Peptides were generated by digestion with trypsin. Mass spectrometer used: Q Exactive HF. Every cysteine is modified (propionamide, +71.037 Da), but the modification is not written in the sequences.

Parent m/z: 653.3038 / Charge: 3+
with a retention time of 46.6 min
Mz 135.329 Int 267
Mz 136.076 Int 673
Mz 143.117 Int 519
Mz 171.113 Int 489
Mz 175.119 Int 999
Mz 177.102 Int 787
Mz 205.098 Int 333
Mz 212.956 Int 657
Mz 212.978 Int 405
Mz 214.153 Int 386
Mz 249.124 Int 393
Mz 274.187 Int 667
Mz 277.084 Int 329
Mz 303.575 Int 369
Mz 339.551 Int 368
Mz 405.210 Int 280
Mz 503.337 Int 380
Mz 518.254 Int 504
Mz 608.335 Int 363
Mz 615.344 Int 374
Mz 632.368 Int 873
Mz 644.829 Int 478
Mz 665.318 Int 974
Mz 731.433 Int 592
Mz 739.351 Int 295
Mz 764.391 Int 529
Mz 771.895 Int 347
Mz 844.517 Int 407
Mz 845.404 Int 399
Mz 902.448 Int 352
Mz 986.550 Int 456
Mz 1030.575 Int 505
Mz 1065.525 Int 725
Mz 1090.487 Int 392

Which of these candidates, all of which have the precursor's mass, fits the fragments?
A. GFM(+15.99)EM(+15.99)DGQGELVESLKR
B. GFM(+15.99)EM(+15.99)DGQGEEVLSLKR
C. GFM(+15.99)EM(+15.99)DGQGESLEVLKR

A, GFM(+15.99)EM(+15.99)DGQGELVESLKR. Matching b and y ions: 8 for A, 6 for B and 5 for C.

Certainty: very high
Ion assignments: 175.119 (y1), 177.102 (a2), 205.098 (b2), 503.337 (y4), 608.335 (y11(2+)), 615.344 (y5-NH3), 632.368 (y5), 731.433 (y6), 739.351 (y13(2+)), 844.517 (y7), 1030.575 (y9)